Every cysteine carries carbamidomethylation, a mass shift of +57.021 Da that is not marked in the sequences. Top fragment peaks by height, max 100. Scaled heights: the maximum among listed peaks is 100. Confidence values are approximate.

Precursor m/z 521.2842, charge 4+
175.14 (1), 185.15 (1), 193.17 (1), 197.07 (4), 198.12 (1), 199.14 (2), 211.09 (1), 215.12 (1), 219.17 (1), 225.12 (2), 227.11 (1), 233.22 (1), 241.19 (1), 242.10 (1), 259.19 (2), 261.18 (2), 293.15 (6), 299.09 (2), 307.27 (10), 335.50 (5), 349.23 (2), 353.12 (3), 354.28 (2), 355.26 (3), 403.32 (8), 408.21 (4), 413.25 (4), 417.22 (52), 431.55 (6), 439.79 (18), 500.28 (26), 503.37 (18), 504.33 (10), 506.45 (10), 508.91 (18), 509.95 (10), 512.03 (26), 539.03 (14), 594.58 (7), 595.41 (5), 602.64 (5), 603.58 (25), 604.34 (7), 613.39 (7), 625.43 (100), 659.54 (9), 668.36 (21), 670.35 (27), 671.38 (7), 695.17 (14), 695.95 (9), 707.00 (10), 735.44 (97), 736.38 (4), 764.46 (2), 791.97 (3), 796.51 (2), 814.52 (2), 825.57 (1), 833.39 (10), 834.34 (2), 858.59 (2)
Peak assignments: y6^2 (413.25), y10^2 (625.43), y11^2 +Y (707.00), y12^2 +G (735.44), y13^2 +I (791.97), b2 +HS (225.12), b3 +Q (353.12), b4 +F (500.28), b5 +I (613.39), b5^2 (307.27), b6 +G (670.35), b7 +Y (833.39), b7^2 (417.22), a2 (197.07), b6+i (671.38), b7+i (834.34)
Candidate: HSQFIGYPITLFVEK(+8)ER(+10)
Certainty: 0.99
Elemental formula: C85[13C]12H146N18[15N]6O26
Mass error: +0.6 ppm
Share of listed intensity explained: 55%
Bond coverage: 7 of 16
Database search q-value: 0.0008
From protein: Heat shock protein HSP 90-alpha (HSP90AA1, P07900)
Observed mass: 2081.108 Da
Stretches of unproven order: H1-S2, P8-L11, F12-R17

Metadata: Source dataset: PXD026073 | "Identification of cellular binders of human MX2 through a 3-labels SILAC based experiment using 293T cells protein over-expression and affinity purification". The sample material stems from Homo sapiens. Experimental condition: strain: 293T; material: cell lysate; extract: streptavidin affinity purification. Peptides were generated by digestion with trypsin. Analysis was carried out on LTQ Orbitrap Velos. Low-resolution MS/MS; allow 0.5 m/z on fragment masses.